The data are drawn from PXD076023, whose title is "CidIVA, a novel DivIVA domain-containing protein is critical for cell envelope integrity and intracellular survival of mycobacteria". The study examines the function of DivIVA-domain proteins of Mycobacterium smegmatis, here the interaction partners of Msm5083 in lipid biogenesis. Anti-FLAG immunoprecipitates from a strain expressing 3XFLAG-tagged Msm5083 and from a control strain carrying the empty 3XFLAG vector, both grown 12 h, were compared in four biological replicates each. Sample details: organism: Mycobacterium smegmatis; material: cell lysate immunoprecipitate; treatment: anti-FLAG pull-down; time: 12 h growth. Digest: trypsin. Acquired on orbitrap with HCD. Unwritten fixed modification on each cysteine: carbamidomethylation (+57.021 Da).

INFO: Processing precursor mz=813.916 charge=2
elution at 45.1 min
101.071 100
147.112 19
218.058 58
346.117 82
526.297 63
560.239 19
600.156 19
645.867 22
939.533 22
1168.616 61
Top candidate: GCQLTQSNLVHEIK
Confidence: 0.99
Formula: C68H115N21O23S; Intensity explained: 91%; Measured neutral mass: 1625.817 Da
Identified fragments:
| m/z | ion |
|---|---|
| 101.07 | Q immonium |
| 147.11 | y1 |
| 218.06 | b2 |
| 346.12 | b3 |
| 526.30 | y4 |
| 560.24 | b5 |
| 939.53 | y8 |
| 1168.62 | y10 |